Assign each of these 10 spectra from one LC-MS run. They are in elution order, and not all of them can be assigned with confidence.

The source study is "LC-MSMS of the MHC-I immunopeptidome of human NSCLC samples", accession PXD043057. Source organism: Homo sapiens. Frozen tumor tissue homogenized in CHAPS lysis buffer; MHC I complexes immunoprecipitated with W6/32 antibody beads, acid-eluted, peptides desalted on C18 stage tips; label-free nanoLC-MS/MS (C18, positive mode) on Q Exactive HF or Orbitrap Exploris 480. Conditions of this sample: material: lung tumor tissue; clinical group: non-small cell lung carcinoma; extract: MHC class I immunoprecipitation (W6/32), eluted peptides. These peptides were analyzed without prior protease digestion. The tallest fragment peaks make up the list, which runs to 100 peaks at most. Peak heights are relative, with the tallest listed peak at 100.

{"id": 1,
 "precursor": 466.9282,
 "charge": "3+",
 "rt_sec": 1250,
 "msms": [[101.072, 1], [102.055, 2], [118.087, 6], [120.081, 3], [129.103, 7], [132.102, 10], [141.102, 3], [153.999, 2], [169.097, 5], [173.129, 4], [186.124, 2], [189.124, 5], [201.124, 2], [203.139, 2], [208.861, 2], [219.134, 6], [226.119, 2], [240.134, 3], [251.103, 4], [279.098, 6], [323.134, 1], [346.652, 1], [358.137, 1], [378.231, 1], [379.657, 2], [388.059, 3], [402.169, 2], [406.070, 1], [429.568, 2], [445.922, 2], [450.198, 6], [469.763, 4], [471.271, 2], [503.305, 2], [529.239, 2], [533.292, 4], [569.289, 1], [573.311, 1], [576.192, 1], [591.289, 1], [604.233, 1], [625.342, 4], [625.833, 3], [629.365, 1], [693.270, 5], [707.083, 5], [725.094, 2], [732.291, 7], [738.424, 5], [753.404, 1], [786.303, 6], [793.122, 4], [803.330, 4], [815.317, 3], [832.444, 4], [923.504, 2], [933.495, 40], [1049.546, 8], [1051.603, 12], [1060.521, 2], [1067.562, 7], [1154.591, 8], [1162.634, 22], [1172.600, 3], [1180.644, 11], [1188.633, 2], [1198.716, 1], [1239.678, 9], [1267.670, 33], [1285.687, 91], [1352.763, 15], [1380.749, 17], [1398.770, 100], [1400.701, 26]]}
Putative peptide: LPRKGGEQGKESL, probability 95%
Calculated monoisotopic mass: 1397.7627 Da
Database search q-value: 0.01
Organism: Homo sapiens
Order taken from the database: R3-E7
Annotated peaks: y1 +L 132.102; y2 +S 219.134; y5 +GKE 533.292; y11 1188.633; y12 +P 1285.687; b7 738.424; b9 +QG 923.504; b10 +K 1051.603; b11 +E 1180.644; b12 +S 1267.670; y2-H2O 201.124; b11-H2O 1162.634; b12-H2O 2+ 625.342; b12-NH3 2+ 625.833; a12 1239.678; prec 1398.770; Imm-Q 101.072; Imm-E 102.055

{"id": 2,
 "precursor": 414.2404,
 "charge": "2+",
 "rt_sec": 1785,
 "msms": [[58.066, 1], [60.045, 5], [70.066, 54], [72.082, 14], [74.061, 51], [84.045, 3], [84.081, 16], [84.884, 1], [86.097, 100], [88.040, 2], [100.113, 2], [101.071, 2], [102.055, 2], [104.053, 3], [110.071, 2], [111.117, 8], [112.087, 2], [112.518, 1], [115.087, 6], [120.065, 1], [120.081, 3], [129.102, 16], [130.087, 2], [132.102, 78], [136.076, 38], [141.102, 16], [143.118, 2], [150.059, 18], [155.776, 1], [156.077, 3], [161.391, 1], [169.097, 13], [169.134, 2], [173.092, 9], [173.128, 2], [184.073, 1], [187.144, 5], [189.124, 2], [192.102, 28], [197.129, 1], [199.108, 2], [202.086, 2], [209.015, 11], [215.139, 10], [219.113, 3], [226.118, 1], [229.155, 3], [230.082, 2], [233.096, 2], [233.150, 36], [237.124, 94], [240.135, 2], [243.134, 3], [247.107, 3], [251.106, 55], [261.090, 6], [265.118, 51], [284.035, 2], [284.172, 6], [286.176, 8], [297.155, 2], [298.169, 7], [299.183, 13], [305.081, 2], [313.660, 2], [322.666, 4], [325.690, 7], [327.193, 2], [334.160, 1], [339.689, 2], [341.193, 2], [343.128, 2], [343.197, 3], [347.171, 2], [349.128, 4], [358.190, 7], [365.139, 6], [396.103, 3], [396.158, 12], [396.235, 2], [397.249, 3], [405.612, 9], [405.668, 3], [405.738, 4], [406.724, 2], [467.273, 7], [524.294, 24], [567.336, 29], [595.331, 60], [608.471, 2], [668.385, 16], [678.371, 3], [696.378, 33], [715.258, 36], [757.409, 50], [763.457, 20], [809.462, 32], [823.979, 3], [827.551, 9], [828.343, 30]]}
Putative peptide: AARPAGATL, probability 98%
Calculated monoisotopic mass: 826.4661 Da
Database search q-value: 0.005
Organism: Homo sapiens
Order taken from the database: A1-R3
Annotated peaks: y1 +L 132.102; y2 +T 233.150; b3 +AAR 299.183; b4 +P 396.235; b5 +A 467.273; b6 +G 524.294; b7 +A 595.331; b7 2+ 298.169; b8 +T 696.378; y2-H2O 215.139; y3-H2O 286.176; y4-H2O 343.197; b8-H2O 678.371; b8-H2O 2+ 339.689; a2 115.087; a7 567.336; a8 668.385; PAG internal 226.118; PAGA internal 297.155; Imm-P 70.066; Imm-T 74.061; Imm-L/I 86.097; Imm-R-NH3 112.087

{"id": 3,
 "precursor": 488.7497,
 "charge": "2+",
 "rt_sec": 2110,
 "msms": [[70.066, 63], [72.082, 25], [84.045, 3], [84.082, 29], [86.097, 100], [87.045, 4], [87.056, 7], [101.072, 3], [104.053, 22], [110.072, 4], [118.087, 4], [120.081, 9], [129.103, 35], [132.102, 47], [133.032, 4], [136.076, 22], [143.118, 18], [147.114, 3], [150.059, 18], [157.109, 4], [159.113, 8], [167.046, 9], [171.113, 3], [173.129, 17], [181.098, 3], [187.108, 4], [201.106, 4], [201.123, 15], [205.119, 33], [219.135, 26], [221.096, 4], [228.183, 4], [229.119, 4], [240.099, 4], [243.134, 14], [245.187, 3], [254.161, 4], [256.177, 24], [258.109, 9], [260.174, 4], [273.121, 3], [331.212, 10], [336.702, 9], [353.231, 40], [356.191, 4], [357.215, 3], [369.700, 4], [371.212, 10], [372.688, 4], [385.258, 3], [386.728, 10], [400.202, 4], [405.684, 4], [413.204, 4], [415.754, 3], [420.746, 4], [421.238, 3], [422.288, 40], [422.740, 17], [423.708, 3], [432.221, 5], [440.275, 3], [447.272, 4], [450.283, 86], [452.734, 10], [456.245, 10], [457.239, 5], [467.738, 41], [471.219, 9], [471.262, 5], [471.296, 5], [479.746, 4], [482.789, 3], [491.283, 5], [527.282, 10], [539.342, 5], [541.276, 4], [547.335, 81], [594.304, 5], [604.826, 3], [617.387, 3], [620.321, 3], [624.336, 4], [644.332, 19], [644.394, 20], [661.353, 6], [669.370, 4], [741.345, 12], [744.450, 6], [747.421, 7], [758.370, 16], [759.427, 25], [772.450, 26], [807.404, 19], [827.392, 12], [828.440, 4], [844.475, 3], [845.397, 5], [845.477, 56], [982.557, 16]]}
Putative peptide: KLDETGNSL, probability 55%
Annotated peaks: y1 +L 132.102; y2 +S 219.135; b3 +KLD 357.215; b6 +ETG 644.332; b7 +N 758.370; b8 +S 845.397; y2-H2O 201.123; b7-NH3 741.345; b8-H2O 827.392; prec-H2O 2+ 479.746; Imm-E-H2O 84.045; Imm-K-NH3 84.082; Imm-L/I 86.097; Imm-N 87.056

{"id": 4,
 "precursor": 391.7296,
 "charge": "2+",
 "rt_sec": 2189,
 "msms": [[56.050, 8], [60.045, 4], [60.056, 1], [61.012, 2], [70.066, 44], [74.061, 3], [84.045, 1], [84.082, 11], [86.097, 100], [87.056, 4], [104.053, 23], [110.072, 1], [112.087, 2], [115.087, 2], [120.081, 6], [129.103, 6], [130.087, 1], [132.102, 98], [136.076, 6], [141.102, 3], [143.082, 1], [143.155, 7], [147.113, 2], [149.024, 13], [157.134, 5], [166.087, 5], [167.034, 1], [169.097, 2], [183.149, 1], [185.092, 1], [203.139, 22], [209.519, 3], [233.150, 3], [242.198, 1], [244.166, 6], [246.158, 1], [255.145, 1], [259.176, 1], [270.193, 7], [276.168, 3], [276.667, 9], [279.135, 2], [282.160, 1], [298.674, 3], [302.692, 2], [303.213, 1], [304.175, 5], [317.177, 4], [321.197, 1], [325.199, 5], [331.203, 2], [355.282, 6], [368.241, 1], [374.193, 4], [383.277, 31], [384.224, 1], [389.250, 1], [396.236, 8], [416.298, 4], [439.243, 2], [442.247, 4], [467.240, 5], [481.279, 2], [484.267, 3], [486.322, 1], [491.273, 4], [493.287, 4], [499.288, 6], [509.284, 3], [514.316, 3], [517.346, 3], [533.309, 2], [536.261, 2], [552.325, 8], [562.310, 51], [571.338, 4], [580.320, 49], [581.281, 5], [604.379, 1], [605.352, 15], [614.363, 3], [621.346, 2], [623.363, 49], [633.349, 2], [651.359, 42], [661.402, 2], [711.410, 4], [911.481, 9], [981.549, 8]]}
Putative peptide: APRAPSAL, probability 95%
Calculated monoisotopic mass: 781.4446 Da
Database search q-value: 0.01
Organism: Homo sapiens
Order taken from the database: none
Annotated peaks: y1 +L 132.102; y2 +A 203.139; y6 614.363; y7 +P 711.410; b2 +AP 169.097; b3 +R 325.199; b4 +A 396.236; b5 +P 493.287; b6 +S 580.320; b7 +A 651.359; b6-H2O 562.310; b7-H2O 633.349; b7-H2O 2+ 317.177; a2 141.102; a4 368.241; a6 552.325; a7 623.363; PS internal 185.092; PRAPS internal 509.284; Imm-S 60.045; Imm-P 70.066; Imm-L/I 86.097; Imm-R-NH3 112.087

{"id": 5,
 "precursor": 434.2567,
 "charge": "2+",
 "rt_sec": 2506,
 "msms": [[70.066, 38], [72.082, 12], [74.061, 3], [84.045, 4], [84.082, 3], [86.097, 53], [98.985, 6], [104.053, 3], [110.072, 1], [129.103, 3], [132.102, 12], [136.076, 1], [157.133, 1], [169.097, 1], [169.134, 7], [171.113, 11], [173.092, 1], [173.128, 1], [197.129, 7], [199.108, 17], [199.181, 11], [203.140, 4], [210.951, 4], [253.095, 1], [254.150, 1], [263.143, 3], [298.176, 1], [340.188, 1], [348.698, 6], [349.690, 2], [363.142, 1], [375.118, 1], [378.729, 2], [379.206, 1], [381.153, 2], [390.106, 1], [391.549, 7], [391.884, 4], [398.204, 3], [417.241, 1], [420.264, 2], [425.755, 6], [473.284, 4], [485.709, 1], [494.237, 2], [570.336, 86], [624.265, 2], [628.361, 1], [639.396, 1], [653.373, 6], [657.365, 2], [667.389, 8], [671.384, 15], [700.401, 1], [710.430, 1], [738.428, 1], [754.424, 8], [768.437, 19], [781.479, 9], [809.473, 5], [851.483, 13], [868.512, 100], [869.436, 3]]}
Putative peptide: VPTPGRAGL, probability 95%
Calculated monoisotopic mass: 866.4974 Da
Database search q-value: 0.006
Organism: Homo sapiens
Order taken from the database: G5-G8
Annotated peaks: y1 +L 132.102; y5 473.284; y6 +P 570.336; y7 +T 671.384; y8 +P 768.437; b2 +VP 197.129; b3 +T 298.176; y2-H2O 171.113; y7-H2O 653.373; a2 169.134; PT internal 199.108; Imm-P 70.066; Imm-V 72.082; Imm-T 74.061; Imm-L/I 86.097

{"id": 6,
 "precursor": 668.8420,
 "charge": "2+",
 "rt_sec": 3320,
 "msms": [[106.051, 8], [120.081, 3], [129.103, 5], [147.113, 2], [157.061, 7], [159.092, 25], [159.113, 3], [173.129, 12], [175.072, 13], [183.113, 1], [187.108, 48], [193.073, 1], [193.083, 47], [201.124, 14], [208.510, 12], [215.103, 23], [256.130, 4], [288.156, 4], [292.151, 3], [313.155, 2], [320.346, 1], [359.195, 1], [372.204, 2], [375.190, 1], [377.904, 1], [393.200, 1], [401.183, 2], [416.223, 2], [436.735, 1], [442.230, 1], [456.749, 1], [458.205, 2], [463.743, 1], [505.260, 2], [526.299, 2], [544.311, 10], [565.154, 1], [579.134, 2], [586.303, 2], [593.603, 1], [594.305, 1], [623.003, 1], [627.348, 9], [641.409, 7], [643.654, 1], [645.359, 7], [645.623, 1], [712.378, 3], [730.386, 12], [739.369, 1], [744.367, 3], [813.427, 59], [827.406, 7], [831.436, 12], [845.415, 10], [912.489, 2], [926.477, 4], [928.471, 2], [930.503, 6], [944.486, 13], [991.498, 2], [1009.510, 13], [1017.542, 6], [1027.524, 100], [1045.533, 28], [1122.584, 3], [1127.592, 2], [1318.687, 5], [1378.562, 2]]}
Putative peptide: DVWGKGTTVTVSS, probability 99%
Calculated monoisotopic mass: 1335.6670 Da
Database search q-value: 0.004
Organism: Homo sapiens
Order taken from the database: D1-V2, G6-T7
Annotated peaks: y1 +S 106.051; y2 +S 193.083; y3 +V 292.151; y4 +T 393.200; y11 1122.584; b2 +DV 215.103; b3 +W 401.183; b4 +G 458.205; b5 +K 586.303; b7 +GT 744.367; b8 +T 845.415; b9 +V 944.486; b10 +T 1045.533; y2-H2O 175.072; y4-H2O 375.190; b8-H2O 827.406; b9-H2O 926.477; b9-H2O 2+ 463.743; b10-H2O 1027.524; a2 187.108; a10 1017.542; TV-CO internal 173.129; TV-H2O internal 183.113; TV internal 201.124; TVS internal 288.156; GTTV internal 359.195; WGK internal 372.204; Imm-W 159.092

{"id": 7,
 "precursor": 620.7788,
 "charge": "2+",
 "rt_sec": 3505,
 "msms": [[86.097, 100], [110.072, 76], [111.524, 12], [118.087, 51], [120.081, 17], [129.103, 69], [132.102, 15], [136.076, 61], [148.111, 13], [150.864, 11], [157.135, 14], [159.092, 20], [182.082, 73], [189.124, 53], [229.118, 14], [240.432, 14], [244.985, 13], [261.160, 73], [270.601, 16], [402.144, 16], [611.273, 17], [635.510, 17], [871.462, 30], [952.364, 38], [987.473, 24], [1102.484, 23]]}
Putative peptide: no confident match

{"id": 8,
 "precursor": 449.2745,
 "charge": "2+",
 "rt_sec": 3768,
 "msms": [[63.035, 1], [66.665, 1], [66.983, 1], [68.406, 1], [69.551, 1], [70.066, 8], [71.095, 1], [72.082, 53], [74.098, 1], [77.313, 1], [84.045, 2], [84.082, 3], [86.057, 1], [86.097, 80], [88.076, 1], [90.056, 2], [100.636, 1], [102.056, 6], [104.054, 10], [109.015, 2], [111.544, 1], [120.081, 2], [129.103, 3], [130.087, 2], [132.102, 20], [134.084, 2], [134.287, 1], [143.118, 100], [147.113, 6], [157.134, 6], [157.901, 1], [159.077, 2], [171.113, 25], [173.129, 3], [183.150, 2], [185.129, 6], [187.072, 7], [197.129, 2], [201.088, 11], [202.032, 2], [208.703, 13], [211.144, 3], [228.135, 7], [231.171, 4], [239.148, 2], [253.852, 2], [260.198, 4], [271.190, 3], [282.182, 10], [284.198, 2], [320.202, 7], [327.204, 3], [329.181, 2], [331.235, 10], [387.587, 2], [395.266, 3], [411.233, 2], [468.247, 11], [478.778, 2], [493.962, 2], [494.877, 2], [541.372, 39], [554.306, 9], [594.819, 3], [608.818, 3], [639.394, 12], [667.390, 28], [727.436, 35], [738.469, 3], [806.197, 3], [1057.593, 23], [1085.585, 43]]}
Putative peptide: GLGEPLALK, probability 95%
Calculated monoisotopic mass: 896.5331 Da
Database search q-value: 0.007
Organism: Homo sapiens
Order taken from the database: G1-L2, P5-L6
Annotated peaks: y1 +K 147.113; y2 +L 260.198; y3 +A 331.235; y5 +PL 541.372; y5 2+ 271.190; y7 +GE 727.436; b2 +GL 171.113; b3 +G 228.135; y1-H2O 129.103; y1-NH3 130.087; a2 143.118; LA-CO internal 157.134; GE-CO internal 159.077; PL-CO internal 183.150; LA internal 185.129; GE internal 187.072; PL internal 211.144; PLA internal 282.182; PLAL internal 395.266; Imm-P 70.066; Imm-E-H2O 84.045; Imm-K-NH3 84.082; Imm-L/I 86.097; Imm-E 102.056

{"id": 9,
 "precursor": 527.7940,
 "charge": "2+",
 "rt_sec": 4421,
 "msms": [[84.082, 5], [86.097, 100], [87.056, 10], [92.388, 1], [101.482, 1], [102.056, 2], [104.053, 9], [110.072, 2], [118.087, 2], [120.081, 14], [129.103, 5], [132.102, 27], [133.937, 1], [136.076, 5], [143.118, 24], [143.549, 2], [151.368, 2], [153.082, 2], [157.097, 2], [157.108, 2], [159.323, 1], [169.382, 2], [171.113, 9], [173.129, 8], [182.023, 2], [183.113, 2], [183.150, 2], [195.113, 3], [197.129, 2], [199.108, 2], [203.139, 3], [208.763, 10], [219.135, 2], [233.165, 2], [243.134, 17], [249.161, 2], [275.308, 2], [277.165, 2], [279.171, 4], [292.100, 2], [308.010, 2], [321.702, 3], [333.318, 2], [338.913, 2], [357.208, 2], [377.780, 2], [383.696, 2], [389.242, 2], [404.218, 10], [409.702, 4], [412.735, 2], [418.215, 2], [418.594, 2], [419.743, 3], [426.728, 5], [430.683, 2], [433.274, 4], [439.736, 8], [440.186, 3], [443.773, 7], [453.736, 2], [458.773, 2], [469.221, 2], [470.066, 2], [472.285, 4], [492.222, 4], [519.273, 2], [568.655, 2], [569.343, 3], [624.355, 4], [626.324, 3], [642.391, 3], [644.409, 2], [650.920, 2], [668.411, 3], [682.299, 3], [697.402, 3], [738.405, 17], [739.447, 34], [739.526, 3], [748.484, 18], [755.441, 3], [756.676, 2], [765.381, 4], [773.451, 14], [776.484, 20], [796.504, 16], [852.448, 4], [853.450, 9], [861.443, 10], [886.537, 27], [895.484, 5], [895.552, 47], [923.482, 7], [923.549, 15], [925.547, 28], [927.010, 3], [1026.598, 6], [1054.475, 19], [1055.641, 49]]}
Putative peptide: no peptide assigned

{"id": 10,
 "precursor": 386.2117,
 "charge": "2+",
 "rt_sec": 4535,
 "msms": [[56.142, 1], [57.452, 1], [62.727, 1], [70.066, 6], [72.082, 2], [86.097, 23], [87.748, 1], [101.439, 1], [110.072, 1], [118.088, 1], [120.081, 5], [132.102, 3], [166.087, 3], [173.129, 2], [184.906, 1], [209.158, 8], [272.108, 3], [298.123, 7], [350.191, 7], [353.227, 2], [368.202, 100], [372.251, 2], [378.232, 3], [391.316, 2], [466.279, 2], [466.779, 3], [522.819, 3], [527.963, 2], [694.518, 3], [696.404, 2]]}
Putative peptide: unassigned